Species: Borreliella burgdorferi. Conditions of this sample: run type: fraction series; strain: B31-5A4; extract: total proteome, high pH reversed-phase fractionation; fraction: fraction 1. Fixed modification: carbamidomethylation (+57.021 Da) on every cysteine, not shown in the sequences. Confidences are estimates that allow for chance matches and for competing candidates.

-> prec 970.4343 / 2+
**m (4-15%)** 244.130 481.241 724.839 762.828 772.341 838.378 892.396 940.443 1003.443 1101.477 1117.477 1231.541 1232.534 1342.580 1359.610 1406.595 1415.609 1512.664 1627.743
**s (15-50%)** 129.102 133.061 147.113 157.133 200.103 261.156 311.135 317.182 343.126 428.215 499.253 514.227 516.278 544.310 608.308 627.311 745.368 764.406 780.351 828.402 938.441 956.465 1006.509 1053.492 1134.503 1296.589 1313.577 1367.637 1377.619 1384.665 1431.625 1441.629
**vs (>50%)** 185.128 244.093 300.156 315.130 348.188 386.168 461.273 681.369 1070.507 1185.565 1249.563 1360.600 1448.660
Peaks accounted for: none made
Ranking: none found
Neutral mass: 1938.854 Da